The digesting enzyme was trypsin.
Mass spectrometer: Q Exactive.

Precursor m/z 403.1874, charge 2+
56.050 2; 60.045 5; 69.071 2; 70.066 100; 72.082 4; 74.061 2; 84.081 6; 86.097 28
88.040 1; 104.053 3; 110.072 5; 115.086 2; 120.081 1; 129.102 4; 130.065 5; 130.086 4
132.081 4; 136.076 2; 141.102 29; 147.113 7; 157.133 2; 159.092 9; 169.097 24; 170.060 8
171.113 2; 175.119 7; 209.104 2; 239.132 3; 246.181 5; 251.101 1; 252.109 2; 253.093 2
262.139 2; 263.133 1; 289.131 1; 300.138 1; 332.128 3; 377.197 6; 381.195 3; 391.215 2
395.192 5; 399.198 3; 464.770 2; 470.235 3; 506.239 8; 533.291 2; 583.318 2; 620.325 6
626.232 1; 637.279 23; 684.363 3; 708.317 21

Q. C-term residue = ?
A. Arginine [R].

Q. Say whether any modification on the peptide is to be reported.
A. Nope.

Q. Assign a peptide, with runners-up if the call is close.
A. PAMEAMR (0.98)

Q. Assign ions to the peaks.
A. Imm-P at 70.07, Imm-M at 104.05, a2 at 141.10, b2 at 169.10, y1 at 175.12, y2-NH3 at 289.13, b3 at 300.14, internal AME at 332.13, y3 at 377.20, y4 at 506.24, y5 at 637.28, y6 at 708.32